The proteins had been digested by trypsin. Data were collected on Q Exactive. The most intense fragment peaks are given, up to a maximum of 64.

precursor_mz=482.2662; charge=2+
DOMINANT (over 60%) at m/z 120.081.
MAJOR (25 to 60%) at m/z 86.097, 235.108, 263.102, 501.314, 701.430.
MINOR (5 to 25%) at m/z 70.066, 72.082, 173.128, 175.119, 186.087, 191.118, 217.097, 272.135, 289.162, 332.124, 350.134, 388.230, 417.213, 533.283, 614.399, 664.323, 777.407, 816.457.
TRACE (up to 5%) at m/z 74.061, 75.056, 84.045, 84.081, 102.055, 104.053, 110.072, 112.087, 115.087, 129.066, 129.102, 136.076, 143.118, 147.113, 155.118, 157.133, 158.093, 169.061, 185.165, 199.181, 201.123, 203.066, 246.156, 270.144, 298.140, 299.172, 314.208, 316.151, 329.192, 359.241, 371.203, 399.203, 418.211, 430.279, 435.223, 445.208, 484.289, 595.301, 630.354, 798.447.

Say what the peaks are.
175.119 = y1+; 289.162 = y2+; 388.230 = y3+; 501.314 = y4+; 614.399 = y5+; 701.430 = y6+; 816.457 = y7+; 263.102 = b2+; 350.134 = b3+; 158.093 = y1-NH3+; 272.135 = y2-NH3+; 371.203 = y3-NH3+; 484.289 = y4-NH3+; 798.447 = y7-H2O+; 332.124 = b3-H2O+; 445.208 = b4-H2O+; 235.108 = a2+; 173.128 = internal SI-CO; 201.123 = internal SI; 203.066 = internal DS; 298.140 = internal DSI-H2O; 314.208 = internal SIL; 316.151 = internal DSI; 72.082 = Imm-V; 86.097 = Imm-L/I; 112.087 = Imm-R-NH3; 120.081 = Imm-F

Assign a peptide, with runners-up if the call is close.
FDSILVNR - high, 99%
Looks chimeric with: GQIMGFGPR/2 at m/z 481.75, with 186.087 = b2+; 299.172 = b3+; 329.192 = y3+; 533.283 = y5+; 664.323 = y6+; 777.407 = y7+